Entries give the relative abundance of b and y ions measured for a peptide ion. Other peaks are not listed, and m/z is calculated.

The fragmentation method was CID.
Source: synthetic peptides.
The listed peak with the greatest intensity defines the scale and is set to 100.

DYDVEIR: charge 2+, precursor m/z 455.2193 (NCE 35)
175.119;4 "y1",258.661;1 "y4²⁺",279.098;37 "b2",288.203;8 "y2",316.174;1 "y5²⁺",394.124;23 "b3",
397.706;1 "y6²⁺",417.246;33 "y3",493.193;16 "b4",516.314;27 "y4",622.235;5 "b5",631.341;100 "y5",
735.320;5 "b6"

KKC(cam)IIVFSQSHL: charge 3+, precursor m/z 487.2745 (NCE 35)
132.102;1 "y1",209.118;1 "b3²⁺",257.197;2 "b2",265.660;2 "b4²⁺",269.161;5 "y2",286.145;6 "y5²⁺",
322.202;23 "b5²⁺",356.193;14 "y3",359.680;21 "y6²⁺",371.736;49 "b6²⁺",409.214;10 "y7²⁺",417.228;4 "b3",
445.270;24 "b7²⁺",522.298;1 "y9²⁺",530.312;11 "b4",552.815;10 "b9²⁺",571.283;75 "y5",596.331;3 "b10²⁺",
602.313;2 "y10²⁺",643.396;22 "b5",664.861;35 "b11²⁺",666.361;20 "y11²⁺",718.352;100 "y6",742.464;21 "b6",
817.420;38 "y7",889.533;2 "b7",930.504;1 "y8",976.565;1 "b8",1043.588;1 "y9",1104.623;1 "b9",
1191.655;1 "b10",1203.619;1 "y10"

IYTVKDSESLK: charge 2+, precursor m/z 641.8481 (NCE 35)
260.197;3 "y2",277.155;19 "b2",282.155;1 "y5²⁺",303.186;1 "b5²⁺",347.229;16 "y3",378.202;25 "b3",
403.716;10 "y7²⁺",404.216;10 "b7²⁺",453.251;2 "y8²⁺",468.737;1 "b8²⁺",476.271;3 "y4",477.271;6 "b4",
503.774;100 "y9²⁺",512.253;1 "b9²⁺",563.304;45 "y5",568.795;1 "b10²⁺",585.306;59 "y10²⁺",605.366;4 "b5",
678.330;62 "y6",720.393;29 "b6",806.425;81 "y7",807.425;30 "b7",905.494;39 "y8",936.467;18 "b8",
1006.542;95 "y9",1023.499;8 "b9",1136.583;14 "b10",1169.605;4 "y10"

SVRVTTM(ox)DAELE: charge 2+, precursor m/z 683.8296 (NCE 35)
261.145;21 "y2",343.209;5 "b3",390.187;3 "y3",396.208;1 "b7²⁺",442.277;4 "b4",453.721;2 "b8²⁺",
461.224;1 "y4",489.240;9 "b9²⁺",543.325;8 "b5",553.761;65 "b10²⁺",576.251;4 "y5",590.779;1 "y10²⁺",
610.303;100 "b11²⁺",640.314;1 "y11²⁺",644.373;3 "b6",723.287;2 "y6",791.408;10 "b7",824.334;4 "y7",
906.435;5 "b8",925.382;2 "y8",977.472;15 "b9",1024.450;3 "y9",1106.515;63 "b10",1180.551;1 "y10",
1219.599;6 "b11"

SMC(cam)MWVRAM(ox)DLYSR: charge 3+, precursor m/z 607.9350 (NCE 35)
175.119;2 "y1",213.111;1 "y3²⁺",219.080;5 "b2",262.151;4 "y2",269.653;1 "y4²⁺",327.166;1 "y5²⁺",
379.110;7 "b3",400.684;2 "y6²⁺",425.214;10 "y3",476.204;9 "b7²⁺",510.151;13 "b4",511.722;1 "b8²⁺",
514.253;20 "y8²⁺",538.298;14 "y4",563.787;17 "y9²⁺",642.753;10 "b10²⁺",653.325;21 "y5",656.827;11 "y10²⁺",
696.230;7 "b5",699.295;6 "b11²⁺",722.347;23 "y11²⁺",780.827;8 "b12²⁺",795.299;12 "b6",800.361;6 "y6",
802.363;100 "y12²⁺",824.343;5 "b13²⁺",867.883;4 "y13²⁺",871.398;12 "y7",951.400;2 "b7",1027.499;1 "y8",
1126.567;1 "y9",1284.499;1 "b10"

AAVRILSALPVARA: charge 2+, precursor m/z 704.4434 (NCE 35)
242.150;1 "b3",246.156;1 "y2",317.193;2 "y3",349.221;1 "y7²⁺",356.229;1 "b7²⁺",391.748;1 "b8²⁺",
398.251;7 "b4",416.262;1 "y4",448.290;2 "b9²⁺",449.279;1 "y9²⁺",511.335;2 "b5",513.314;11 "y5",
546.350;1 "b11²⁺",581.869;2 "b12²⁺",583.872;4 "y11²⁺",624.419;9 "b6",626.398;8 "y6",633.406;7 "y12²⁺",
659.919;32 "b13²⁺",668.925;100 "y13²⁺",697.436;6 "y7",711.451;1 "b7",782.488;6 "b8",784.468;15 "y8",
895.572;28 "b9",897.552;19 "y9",992.625;2 "b10",1010.636;17 "y10",1091.693;6 "b11",1162.731;5 "b12",
1166.737;1 "y11",1318.832;1 "b13",1336.842;1 "y13"

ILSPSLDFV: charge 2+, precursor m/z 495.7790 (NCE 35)
227.175;60 "b2",265.155;17 "y2",314.207;45 "b3",380.182;64 "y3",411.260;29 "b4",580.298;7 "y5",
611.376;80 "b6",677.350;66 "y6",726.403;36 "b7",764.383;37 "y7",873.472;100 "b8",877.467;1 "y8"